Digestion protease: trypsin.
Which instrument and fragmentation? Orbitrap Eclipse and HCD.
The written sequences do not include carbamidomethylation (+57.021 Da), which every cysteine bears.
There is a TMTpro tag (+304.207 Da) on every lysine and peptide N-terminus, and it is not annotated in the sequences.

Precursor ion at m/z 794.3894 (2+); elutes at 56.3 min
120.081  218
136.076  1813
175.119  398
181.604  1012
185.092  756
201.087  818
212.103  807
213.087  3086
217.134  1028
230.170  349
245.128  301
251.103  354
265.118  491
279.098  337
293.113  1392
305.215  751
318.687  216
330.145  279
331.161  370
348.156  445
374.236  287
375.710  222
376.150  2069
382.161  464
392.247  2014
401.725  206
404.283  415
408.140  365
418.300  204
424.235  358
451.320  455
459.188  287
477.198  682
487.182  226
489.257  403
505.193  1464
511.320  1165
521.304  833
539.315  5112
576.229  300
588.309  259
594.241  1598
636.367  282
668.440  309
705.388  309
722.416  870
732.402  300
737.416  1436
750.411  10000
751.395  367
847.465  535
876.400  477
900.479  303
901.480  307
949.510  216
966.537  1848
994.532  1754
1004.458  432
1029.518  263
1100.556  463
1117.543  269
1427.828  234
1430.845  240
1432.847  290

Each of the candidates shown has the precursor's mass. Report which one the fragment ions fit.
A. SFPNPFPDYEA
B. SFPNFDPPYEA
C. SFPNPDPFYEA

The answer is A, SFPNPFPDYEA. Totals of matched b and y ions: 8 for A, 5 for B and 6 for C.

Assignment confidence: secure
Assignments: 382.161 (y3), 594.241 (y5), 392.247 (b1), 539.315 (b2), 636.367 (b3), 750.411 (b4), 847.465 (b5), 994.532 (b6), 201.087 (y2-H2O), 576.229 (y5-H2O), 521.304 (b2-H2O), 732.402 (b4-H2O), 511.320 (a2), 722.416 (a4), 966.537 (a6), 185.092 (internal-PD-CO), 212.103 (internal-PN), 213.087 (internal-PD), 217.134 (internal-FP-CO), 245.128 (internal-FP), 251.103 (internal-DY-CO), 265.118 (internal-YE-CO), 279.098 (internal-DY), 293.113 (internal-YE), 376.150 (internal-PDY), 408.140 (internal-DYE), 505.193 (internal-PDYE), 120.081 (F immonium), 136.076 (Y immonium), 305.215 (whole tag)